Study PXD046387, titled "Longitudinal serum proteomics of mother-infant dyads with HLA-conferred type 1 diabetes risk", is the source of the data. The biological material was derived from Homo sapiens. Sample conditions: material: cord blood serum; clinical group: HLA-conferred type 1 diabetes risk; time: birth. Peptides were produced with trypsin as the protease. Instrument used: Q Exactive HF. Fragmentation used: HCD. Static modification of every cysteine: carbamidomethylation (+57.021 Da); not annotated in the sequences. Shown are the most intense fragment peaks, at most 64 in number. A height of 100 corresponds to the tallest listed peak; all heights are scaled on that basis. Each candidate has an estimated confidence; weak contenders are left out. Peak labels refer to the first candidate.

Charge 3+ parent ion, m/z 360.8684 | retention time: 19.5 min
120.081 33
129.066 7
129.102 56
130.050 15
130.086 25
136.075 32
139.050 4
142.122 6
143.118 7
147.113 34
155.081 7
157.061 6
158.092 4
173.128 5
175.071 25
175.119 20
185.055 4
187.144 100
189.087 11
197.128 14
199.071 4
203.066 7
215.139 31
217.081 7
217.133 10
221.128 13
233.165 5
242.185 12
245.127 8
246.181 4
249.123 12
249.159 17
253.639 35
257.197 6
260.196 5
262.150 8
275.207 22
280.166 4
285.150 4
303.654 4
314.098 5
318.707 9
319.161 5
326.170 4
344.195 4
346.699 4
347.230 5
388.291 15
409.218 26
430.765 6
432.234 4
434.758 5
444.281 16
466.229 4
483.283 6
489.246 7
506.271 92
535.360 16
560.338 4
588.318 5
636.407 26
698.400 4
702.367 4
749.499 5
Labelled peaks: 147.11 -> y(1) +K, 275.21 -> y(2) +K, 388.29 -> y(3) +I, 535.36 -> y(4) +F, 636.41 -> y(5) +T, 318.71 -> y(5)^2, 483.28 -> y(8)^2 +SEI, 203.07 -> b(2) +DS, 129.10 -> y(1)-H2O, 130.09 -> y(1)-NH3, 257.20 -> y(2)-H2O, 430.77 -> y(7)-H2O^2, 185.06 -> b(2)-H2O, 314.10 -> b(3)-H2O, 175.07 -> a(2), 120.08 -> imm. F
Peptide matches: {"DSEITFIKK": 0.99}
PTMs: none; Calculated mass: 1079.5863 Da; Precursor error: -2.7 ppm; Cleavages seen: 7 of 8; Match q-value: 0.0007; Protein: Complement C5 (C5, P01031); Stretches of unproven order: E3-I4